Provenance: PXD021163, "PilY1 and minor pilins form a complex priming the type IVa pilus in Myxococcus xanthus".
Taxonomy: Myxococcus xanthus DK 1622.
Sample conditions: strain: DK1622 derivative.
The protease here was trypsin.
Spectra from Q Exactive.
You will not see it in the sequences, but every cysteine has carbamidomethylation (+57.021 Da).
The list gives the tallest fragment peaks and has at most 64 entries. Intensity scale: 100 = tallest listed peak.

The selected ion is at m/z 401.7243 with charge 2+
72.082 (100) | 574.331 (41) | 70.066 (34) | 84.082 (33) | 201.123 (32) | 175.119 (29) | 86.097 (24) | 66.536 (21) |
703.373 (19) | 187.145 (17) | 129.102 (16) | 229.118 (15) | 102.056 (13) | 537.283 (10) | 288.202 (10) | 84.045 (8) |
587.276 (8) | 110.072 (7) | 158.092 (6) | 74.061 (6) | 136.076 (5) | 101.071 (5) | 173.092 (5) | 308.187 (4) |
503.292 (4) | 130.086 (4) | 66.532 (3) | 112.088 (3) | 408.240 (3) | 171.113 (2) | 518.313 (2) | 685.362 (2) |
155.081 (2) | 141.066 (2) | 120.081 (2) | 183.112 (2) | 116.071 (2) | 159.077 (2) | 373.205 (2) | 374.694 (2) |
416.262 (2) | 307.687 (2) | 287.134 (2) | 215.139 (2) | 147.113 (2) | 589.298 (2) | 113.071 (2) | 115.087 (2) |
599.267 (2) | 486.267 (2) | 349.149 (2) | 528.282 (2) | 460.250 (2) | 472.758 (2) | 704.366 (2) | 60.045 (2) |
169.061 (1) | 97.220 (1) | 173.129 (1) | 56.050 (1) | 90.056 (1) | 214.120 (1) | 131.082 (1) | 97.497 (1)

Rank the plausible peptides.
1. VEANTLR (confidence 0.98)

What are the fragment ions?
Imm-V (72.082); Imm-T (74.061); Imm-E-H2O (84.045); Imm-L/I (86.097); Imm-E (102.056); Imm-R-NH3 (112.088); y1-NH3 (158.092); y1 (175.119); int. TL-CO (187.145); a2 (201.123); int. TL (215.139); b2 (229.118); int. ANT (287.134); y2 (288.202); y4-NH3 (486.267); y4 (503.292); y5 (574.331); y6-H2O (685.362); y6 (703.373)